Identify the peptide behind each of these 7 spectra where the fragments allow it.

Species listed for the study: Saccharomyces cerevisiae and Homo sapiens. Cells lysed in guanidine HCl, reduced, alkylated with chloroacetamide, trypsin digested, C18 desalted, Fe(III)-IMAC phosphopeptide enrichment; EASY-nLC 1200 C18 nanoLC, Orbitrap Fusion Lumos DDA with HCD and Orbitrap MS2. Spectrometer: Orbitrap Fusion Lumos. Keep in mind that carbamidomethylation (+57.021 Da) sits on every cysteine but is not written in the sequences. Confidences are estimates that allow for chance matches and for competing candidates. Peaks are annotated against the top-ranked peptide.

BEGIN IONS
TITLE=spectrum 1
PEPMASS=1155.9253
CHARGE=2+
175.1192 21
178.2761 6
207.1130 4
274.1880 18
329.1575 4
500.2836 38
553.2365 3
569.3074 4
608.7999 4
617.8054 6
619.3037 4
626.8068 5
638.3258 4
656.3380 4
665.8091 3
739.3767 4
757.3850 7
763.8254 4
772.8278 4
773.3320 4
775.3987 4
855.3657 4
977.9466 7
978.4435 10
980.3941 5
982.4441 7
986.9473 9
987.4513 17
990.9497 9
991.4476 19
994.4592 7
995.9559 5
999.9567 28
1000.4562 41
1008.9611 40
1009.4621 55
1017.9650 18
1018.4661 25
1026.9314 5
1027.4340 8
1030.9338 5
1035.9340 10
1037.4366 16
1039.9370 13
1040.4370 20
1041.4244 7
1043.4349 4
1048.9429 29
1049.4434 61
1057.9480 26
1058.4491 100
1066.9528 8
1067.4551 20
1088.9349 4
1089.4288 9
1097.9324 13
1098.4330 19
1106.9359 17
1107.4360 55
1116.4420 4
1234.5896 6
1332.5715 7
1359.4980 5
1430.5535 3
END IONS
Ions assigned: no ion series assigned
Call: not identified

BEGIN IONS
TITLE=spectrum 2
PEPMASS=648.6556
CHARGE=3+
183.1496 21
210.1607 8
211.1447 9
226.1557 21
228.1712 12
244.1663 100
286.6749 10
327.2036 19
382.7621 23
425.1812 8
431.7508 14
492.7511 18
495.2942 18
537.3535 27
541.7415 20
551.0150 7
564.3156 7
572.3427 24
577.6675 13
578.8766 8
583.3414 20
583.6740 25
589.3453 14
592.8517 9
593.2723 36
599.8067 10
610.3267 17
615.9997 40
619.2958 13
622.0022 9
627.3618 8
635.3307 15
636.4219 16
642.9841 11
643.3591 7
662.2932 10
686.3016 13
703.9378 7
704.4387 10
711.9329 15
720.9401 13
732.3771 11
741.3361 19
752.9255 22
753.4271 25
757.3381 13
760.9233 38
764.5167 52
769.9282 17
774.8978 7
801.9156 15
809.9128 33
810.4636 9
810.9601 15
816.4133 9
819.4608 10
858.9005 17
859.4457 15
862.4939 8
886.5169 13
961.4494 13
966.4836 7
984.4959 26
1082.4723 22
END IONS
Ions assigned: no ion series assigned
Call: unknown

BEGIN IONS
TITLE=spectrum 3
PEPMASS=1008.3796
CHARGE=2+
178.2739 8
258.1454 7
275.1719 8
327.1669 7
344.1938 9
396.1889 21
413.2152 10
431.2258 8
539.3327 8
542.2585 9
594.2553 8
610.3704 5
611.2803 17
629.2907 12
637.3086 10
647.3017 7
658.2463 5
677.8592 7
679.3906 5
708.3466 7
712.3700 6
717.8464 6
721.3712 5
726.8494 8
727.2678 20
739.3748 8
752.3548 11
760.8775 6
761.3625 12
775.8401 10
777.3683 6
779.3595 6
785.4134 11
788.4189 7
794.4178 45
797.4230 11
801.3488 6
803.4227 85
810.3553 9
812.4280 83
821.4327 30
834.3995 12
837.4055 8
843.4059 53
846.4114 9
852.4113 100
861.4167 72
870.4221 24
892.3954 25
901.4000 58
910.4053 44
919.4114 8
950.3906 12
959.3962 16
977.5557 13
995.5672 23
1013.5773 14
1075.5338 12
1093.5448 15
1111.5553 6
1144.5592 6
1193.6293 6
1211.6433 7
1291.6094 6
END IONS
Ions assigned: no ion series assigned
Call: unknown

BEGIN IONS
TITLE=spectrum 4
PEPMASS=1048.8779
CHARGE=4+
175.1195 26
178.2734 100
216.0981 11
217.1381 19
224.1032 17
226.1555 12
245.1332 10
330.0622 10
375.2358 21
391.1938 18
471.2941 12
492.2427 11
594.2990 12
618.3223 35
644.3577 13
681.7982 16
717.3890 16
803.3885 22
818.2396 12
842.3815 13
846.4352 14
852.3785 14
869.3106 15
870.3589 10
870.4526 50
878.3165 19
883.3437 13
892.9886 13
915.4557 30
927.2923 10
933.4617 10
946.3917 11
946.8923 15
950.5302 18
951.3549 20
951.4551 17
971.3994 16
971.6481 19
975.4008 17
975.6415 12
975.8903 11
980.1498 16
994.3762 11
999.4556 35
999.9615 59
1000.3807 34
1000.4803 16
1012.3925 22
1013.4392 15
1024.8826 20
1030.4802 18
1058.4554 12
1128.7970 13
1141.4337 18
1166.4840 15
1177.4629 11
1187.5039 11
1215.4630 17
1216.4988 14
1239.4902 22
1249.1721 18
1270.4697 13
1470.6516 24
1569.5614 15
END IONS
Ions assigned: no ion series assigned
Call: unassigned

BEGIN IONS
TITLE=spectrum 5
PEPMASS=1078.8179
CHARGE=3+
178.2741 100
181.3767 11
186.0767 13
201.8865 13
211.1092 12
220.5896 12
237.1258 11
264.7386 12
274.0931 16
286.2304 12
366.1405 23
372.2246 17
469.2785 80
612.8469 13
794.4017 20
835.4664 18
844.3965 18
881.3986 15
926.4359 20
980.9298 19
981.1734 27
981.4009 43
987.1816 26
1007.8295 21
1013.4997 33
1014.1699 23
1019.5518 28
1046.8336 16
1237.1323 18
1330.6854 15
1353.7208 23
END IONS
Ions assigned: no ion series assigned
Call: unassigned

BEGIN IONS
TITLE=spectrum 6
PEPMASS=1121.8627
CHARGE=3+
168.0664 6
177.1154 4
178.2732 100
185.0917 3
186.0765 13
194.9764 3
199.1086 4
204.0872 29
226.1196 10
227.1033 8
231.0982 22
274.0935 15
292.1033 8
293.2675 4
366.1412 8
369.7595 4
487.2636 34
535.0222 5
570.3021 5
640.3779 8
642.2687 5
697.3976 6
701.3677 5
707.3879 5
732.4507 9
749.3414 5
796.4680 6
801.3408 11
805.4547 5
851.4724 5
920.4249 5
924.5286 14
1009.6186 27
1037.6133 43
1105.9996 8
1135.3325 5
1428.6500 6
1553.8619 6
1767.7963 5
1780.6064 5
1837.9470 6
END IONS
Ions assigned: no ion series assigned
Call: no confident match

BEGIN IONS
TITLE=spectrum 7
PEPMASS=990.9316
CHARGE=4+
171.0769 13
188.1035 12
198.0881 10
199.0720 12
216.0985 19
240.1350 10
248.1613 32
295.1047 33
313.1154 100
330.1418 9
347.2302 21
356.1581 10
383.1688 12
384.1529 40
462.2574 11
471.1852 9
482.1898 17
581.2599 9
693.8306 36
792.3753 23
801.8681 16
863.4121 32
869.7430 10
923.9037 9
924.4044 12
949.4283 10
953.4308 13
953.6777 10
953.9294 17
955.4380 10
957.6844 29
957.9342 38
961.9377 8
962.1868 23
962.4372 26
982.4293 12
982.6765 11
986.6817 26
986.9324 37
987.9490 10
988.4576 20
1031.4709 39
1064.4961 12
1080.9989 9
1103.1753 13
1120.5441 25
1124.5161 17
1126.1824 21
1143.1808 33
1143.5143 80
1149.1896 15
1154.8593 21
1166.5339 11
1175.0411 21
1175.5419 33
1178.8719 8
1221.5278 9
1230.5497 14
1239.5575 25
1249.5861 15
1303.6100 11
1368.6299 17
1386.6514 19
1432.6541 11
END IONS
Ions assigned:
* 248.16 = y2 +TK
* 347.23 = y3 +V
* 462.26 = y4 +D
* 792.38 = y7 +SNE
* 863.41 = y8 +A
* 1120.54 = y10 +EK
* 1249.59 = y11 +E
* 1386.65 = y12 +H
* 693.83 = y12^2
* 801.87 = y14^2 +TD
* 923.90 = y16^2 +ED
* 987.95 = y17^2 +K
* 1031.47 = y18^2 +S
* 1081.00 = y19^2 +V
* 1124.52 = y20^2 +S
* 1175.04 = y21^2 +T
* 1239.56 = y22^2 +E
* 1303.61 = y23^2 +K
* 1432.65 = y25^2 +EE
* 955.44 = y25^3
* 988.46 = y26^3 +V
* 1064.50 = y28^3 +VE
* 216.10 = b2 +QS
* 330.14 = b3 +N
* 1166.53 = y21-NH3^2
* 198.09 = b2-H2O
* 199.07 = b2-NH3
* 313.12 = b3-NH3
* 383.17 = b4-H2O
* 384.15 = b4-NH3
* 471.19 = b5-NH3
* 188.10 = a2
* 986.68 = precursor-NH3^4
* 924.40 = y16^2 M+1
* 986.93 = precursor-NH3^4 M+1
* 1175.54 = y21^2 M+1
Call: QSNASS[+79.9663]DVEVEEKETSVSKEDTDHEEKASNEDVTK
Confidence in the match: 0.85
Also possible: QSNAS[+79.9663]SDVEVEEKETSVSKEDTDHEEKASNEDVTK (0.10)
Chemical formula: C155H251N44O75P | Residues whose order the peaks leave open: Q1-S2, A4-D7, V8-E9, E20-D21, T22-D23, E26-K27, S29-E31, T34-K35